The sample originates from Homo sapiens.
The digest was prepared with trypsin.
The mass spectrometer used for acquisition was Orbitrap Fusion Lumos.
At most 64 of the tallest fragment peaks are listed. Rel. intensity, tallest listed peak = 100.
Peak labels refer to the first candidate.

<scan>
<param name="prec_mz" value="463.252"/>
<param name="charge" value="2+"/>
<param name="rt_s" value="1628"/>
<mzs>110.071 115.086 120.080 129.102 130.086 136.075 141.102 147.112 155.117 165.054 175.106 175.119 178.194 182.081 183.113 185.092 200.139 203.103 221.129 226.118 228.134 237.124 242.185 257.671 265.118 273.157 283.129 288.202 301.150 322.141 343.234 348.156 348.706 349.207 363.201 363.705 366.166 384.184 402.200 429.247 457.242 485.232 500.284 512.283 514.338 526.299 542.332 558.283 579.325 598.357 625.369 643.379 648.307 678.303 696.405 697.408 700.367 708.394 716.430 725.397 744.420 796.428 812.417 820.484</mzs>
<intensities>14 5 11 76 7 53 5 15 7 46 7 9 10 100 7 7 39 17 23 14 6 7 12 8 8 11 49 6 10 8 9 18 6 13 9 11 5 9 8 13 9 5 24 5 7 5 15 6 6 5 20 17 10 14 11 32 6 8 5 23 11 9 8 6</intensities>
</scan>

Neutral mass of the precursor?
Neutral mass = 2 × (m/z − 1.00728) = 924.489 Da.

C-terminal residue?
Tyrosine, symbol Y.

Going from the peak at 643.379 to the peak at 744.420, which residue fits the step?
Delta = 101.041; match: threonine (T) (residue mass 101.048).

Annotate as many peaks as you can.
y1 = 182.081; imm. Y = 136.075; y2 = 283.129; b7-H2O = 625.369; b7 = 643.379; b6 = 542.332; b2 = 242.185; int. KGS = 273.157; b8 = 744.420; b8-H2O(2+) = 363.705; int. GSGV = 301.150; y3 = 384.184; y8 = 812.417; y2-H2O = 265.118; a6 = 514.338; y3-H2O = 366.166; a8 = 716.430

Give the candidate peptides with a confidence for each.
LKGSGVTTY (0.98)

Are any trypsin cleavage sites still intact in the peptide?
n = 1; after K2.

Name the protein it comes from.
Retinol dehydrogenase 11 (RDH11, Q8TC12), residues 220 to 228.

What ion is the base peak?
m/z 182.081 is assigned as y1, that is, the last residue (Y), charge 1+.